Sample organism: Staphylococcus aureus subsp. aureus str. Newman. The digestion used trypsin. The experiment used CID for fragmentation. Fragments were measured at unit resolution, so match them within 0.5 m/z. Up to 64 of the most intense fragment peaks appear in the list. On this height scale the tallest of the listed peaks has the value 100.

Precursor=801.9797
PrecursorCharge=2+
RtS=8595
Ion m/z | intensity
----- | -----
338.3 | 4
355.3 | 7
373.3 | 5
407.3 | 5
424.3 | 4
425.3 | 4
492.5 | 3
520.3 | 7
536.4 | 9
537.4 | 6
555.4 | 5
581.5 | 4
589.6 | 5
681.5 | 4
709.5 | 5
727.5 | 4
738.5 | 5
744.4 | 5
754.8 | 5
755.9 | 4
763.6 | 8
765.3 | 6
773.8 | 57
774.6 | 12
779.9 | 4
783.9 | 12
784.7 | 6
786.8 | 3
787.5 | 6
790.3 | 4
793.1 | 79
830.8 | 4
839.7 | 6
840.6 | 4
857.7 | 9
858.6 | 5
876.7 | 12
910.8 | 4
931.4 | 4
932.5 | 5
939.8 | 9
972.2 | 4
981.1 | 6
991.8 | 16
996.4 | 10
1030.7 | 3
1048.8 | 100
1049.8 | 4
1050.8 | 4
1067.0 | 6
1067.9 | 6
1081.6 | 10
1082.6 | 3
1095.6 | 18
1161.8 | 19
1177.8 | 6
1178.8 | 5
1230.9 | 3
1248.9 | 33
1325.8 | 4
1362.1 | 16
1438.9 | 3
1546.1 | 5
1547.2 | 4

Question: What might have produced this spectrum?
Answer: QLLSIGDLNLYLLK
Reliability: confident, 99%
Other candidates: none

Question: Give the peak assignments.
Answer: y9 (1048.8) | parent-H2O++ (793.1) | y11 (1248.9) | y10 (1161.8) | y12 (1362.1) | y8 (991.8) | y7 (876.7) | y4 (536.4) | y6 (763.6) | b3 (355.3) | b10 (1067.9) | b7-H2O (709.5) | y3 (373.3) | b5 (555.4) | b7 (727.5) | y12++ (681.5) | y10++ (581.5) | b4-H2O (424.3) | b8 (840.6) | b3-NH3 (338.3) | b12-H2O (1325.8) | y9-H2O (1030.7)

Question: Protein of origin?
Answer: Phage protein (CNH36_05710, A0A2W2Z312), residues 20 to 33.

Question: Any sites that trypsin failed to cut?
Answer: Missed cleavages: none.

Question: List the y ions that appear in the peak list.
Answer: y3, y4, y6, y7, y8, y9, y10, y11 and y12.

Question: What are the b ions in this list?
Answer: b3, b5, b7, b8 and b10.